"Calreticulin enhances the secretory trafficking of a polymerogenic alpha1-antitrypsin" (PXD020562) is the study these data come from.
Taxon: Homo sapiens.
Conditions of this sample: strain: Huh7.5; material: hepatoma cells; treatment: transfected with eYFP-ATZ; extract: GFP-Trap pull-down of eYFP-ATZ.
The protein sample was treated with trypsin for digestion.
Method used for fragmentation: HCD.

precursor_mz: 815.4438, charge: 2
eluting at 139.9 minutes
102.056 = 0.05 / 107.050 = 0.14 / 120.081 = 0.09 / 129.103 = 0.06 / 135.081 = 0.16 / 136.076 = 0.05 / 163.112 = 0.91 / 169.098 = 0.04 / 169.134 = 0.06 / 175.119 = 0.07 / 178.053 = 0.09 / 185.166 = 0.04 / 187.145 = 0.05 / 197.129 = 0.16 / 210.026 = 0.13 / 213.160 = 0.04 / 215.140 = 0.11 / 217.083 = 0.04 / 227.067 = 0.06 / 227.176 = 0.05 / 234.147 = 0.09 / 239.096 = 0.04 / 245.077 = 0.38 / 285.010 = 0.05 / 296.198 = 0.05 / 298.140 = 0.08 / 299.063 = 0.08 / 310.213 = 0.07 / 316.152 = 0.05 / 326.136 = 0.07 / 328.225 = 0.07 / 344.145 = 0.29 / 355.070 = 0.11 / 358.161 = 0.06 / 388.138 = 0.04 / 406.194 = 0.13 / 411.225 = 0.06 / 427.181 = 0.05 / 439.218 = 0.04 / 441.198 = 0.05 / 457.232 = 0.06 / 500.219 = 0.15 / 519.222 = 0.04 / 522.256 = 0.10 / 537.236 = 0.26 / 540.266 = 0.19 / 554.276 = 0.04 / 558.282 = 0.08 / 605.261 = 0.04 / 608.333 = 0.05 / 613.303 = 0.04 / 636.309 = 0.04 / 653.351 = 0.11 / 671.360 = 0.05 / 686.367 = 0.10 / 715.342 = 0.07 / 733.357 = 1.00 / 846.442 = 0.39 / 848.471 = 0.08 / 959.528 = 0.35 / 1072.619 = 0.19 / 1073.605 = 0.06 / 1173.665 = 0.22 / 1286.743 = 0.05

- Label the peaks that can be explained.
    733.357 y7
  846.442 y8
  245.077 b2
  959.528 y9
  344.145 b3
  537.236 y5
  1173.665 y11
  1072.619 y10
  540.266 b5-H2O
  197.129 PV internal
  500.219 PVMGD internal
  406.194 y4
  653.351 b6-H2O
  215.140 LT internal
  234.147 y2
  558.282 b5
  310.213 LPV internal
  326.136 b3-H2O
  328.225 LTL internal
  715.342 y7-H2O
  227.067 b2-H2O
  129.103 y1-H2O
  457.232 b4
  169.134 PV-CO internal
  671.360 b6
  1286.743 y12
  227.176 LL internal
  316.152 a3
  187.145 LT-CO internal
  102.056 a1
  213.160 VL internal
  217.083 a2
  185.166 VL-CO internal
  439.218 b4-H2O
  636.309 y6
  519.222 y5-H2O

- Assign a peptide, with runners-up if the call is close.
  EDVLTLLLPVMGDSK
Confidence: 0.99